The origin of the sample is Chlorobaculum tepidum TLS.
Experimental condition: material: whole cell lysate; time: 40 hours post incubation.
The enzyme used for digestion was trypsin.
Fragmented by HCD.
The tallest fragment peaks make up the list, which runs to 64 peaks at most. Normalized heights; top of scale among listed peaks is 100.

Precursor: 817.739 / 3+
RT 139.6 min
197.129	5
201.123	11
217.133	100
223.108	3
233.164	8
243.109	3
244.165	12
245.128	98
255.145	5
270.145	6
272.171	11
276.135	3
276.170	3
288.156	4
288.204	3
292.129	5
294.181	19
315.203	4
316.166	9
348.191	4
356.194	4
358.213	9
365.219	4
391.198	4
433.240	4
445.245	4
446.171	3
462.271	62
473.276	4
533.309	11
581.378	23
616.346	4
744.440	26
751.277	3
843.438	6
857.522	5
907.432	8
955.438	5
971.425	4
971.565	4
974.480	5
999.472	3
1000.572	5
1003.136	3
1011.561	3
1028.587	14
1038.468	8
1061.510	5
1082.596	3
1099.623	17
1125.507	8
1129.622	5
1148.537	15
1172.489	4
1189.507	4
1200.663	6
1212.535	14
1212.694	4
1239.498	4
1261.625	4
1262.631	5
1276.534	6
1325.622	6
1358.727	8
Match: SLSYEETDDAQIAGNIYPVIPR
Conf.: 90%
Modified residues: none | Formula: C108H167N27O38 | Theoretical neutral mass: 2450.1965 Da | Intensity explained: 23% | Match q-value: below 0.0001 | Source protein: Multidrug resistance protein A (emrA, Q8KG63) | Position in protein: 49-70 | Neutral mass: 2450.195 Da
Assigned peaks: {"744.440": "y6", "581.378": "y5", "1099.623": "y10", "1028.587": "y9", "272.171": "y2", "201.123": "b2", "270.145": "b3-H2O", "857.522": "y7", "255.145": "y2-NH3", "971.565": "y8", "1239.498": "b11", "391.198": "int. NIY", "356.194": "int. IAGN", "288.156": "b3", "473.276": "int. IYPV", "1082.596": "y10-NH3", "243.109": "int. AGN", "1011.561": "y9-NH3"}